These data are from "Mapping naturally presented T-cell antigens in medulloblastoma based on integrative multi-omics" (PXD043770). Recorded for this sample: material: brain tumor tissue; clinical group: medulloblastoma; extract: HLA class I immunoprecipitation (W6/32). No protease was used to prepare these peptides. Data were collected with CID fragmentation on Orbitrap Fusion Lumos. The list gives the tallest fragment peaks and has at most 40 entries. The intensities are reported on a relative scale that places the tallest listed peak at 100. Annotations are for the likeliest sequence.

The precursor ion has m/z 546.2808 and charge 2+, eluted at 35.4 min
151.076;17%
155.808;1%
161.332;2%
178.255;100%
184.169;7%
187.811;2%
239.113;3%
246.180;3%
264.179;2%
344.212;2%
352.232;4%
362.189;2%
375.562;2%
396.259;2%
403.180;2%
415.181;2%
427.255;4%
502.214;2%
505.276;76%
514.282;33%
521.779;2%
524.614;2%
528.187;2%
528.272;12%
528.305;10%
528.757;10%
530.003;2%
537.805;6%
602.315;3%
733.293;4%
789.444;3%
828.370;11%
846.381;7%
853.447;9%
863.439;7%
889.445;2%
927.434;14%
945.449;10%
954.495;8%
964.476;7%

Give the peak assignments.
| m/z | ion |
|---|---|
| 246.180 | y2 +VK |
| 853.447 | y7 |
| 954.495 | y8 +T |
| 239.113 | b2 +HT |
| 733.293 | b6 |
| 846.381 | b7 +L |
| 945.449 | b8 +V |
| 789.444 | y7-CH4SO |
| 828.370 | b7-H2O |
| 927.434 | b8-H2O |
| 514.282 | parent-CH4SO++ |

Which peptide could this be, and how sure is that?
1) HTM[+15.9949]EFALVK - confident, 99%